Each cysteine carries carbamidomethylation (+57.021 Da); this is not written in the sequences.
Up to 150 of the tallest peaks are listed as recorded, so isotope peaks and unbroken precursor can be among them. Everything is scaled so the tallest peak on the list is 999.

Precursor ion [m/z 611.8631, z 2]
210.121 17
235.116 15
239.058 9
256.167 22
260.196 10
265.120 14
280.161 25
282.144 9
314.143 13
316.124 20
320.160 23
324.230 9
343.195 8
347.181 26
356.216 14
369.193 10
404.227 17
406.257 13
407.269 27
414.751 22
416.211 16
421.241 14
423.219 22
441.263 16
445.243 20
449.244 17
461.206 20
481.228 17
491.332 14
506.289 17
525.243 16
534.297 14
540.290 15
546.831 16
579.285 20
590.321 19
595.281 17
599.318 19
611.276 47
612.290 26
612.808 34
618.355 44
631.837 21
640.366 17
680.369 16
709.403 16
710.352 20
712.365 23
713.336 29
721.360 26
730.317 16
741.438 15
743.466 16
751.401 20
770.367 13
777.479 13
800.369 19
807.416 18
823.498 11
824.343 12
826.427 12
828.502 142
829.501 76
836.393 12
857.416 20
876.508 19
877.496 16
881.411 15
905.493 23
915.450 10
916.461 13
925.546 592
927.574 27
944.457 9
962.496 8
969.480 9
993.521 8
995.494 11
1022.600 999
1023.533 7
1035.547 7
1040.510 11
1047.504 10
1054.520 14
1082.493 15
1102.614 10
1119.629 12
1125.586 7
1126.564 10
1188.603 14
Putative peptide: SLPPPIITWAK - 99%
Modified residues: none
Precursor mass error: -0.4 ppm
Matched intensity: 59%
Taxon: Homo sapiens
Observed mass: 1221.712 Da
Order not shown by the fragments: S1-L2, P5-I6, I7-T8, W9-K11
Fragment assignments: y9 (1022.600) | y8 (925.546) | y7 (828.502) | y7+i (829.501) | y5 (618.355) | b3-H2O (280.161) | y7^2 (414.751) | y3 (404.227) | int(PII) (324.230)

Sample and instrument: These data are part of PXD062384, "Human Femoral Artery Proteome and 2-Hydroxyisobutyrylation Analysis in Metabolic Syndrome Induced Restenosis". Sampled organism(s): Homo sapiens. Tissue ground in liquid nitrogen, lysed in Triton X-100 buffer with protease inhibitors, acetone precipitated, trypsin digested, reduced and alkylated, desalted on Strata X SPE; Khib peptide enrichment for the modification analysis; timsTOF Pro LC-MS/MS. Enzymatic digestion was performed using trypsin. The instrument used was timsTOF Pro. Where isotope peaks gave a fragment's charge, it was converted to its singly charged m/z.